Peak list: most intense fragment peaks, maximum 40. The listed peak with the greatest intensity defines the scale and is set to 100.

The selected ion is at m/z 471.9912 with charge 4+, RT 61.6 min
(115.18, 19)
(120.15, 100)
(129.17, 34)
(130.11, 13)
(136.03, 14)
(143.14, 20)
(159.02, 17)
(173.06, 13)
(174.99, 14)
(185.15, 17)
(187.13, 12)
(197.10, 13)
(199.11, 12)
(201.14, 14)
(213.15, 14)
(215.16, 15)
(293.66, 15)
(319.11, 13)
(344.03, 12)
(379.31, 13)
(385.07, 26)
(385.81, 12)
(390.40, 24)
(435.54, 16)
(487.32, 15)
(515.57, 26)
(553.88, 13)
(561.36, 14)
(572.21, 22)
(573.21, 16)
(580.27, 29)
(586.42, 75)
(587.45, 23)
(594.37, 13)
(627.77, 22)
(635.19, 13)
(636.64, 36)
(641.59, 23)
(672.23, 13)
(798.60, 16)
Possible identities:
#1 FPDMIHAFKPDPVTNR (90%)
Mass error: +0.2 ppm | Matched intensity: 34% | Bond coverage: 4 of 15 | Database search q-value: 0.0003 | Organism: Methylorubrum extorquens | Measured neutral mass: 1883.936 Da | Stretches of unproven order: P2-K9, P10-D11, P12-V13, T14-R16
Matched peaks:
Imm-F	120.15
y3	390.40
y15^3+	580.27
y5	586.42
y5 isotope	587.45
y11^2+ or b11-18^2+	641.59
y7	798.60

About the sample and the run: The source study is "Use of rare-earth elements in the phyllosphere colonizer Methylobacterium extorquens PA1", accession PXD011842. Biological source: Methylorubrum extorquens PA1. Cells lysed in 8 M urea by sonication, reduced with TCEP, alkylated with iodoacetamide, trypsin-digested, C18-desalted; nanoLC on a 50 cm EASY-Spray C18 column, Orbitrap Fusion DDA top-speed with HCD and ion-trap MS2. Conditions of this sample: strain: PA1; material: bacterial cells. The digestion used trypsin. Mass spectrometer: Orbitrap Fusion. Fragmentation method: HCD. The fragment scans are low resolution (about ±0.5 m/z).